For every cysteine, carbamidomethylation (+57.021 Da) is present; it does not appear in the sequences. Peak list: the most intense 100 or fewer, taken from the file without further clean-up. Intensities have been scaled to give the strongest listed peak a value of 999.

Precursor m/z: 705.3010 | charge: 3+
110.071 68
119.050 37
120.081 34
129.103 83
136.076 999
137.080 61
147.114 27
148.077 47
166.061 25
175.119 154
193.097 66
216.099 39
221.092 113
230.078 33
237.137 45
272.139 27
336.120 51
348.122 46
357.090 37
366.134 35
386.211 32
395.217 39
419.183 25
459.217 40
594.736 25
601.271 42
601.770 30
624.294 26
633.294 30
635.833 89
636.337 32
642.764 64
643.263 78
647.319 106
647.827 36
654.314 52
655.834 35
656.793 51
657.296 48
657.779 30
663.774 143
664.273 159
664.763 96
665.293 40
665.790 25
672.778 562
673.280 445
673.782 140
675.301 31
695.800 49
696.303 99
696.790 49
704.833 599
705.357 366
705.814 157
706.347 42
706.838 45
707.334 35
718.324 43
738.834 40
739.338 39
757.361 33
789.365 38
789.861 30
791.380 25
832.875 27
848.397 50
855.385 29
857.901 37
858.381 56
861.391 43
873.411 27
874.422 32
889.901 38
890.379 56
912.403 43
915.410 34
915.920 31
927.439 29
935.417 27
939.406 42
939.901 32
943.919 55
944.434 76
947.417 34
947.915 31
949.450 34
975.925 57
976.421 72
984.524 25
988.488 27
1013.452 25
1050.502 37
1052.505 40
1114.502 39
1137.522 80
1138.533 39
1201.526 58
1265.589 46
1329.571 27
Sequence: YGDGGSTFQSTTGHCVHM[Oxidation]R
Estimated confidence: confident
Formula: C86H128N28O31S2; Theoretical neutral mass: 2112.8742 Da; Precursor mass error: +3.3 ppm; Organism: Homo sapiens; Precursor neutral mass: 2112.881 Da; Residues the ladder does not order: C15-V16, H17-M18
Peak annotations:
110.07	immonium H
120.08	immonium F
136.08	immonium Y
137.08	immonium Y isotope
175.12	y1+
193.10	a2+
221.09	b2+
230.08	GDG internal
336.12	b3+
395.22	y3-CH4SO+
459.22	y3+
601.27	y10++
601.77	y10++ isotope
656.79	y11-NH3++
657.30	y11-NH3++ isotope
665.29	y11++
665.79	y11++ isotope
706.84	y12-CH4SO++
707.33	y12-CH4SO++ isotope
718.32	y5+
738.83	y12++
739.34	y12++ isotope
757.36	y13-CH4SO++
789.37	y13++
789.86	y13++ isotope
791.38	y6-CH4SO+
832.88	y14++
855.39	y6+
857.90	y16-CH4SO++
861.39	y15++
889.90	y16++
912.40	y7+
915.41	y17-CH4SO++
915.92	y17-CH4SO++ isotope
943.92	y18-CH4SO++
947.42	y17++
947.92	y17++ isotope
949.45	y8-CH4SO+
975.93	y18++
976.42	y18++ isotope
1013.45	y8+
1050.50	y9-CH4SO+
1114.50	y9+
1201.53	y10+
1265.59	y11-CH4SO+
1329.57	y11+

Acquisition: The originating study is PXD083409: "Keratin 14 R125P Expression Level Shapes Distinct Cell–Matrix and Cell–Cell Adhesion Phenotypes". Organism: Homo sapiens. The study asks how the expression level of the dominant keratin 14 R125P mutation, which causes epidermolysis bullosa simplex, reshapes the adhesome and matrisome. Integrin adhesion complexes were isolated from isogenic human keratinocyte lines expressing defined ratios of wild-type and mutant K14 and quantified by label-free spectral-count proteomics. Sample details: material: integrin adhesion complexes from keratinocytes; time: 72 h culture; extract: DTBP-crosslinked integrin adhesion complex isolation, in-gel trypsin digestion. The digestion used trypsin. Note that the instrument was Q Exactive HF.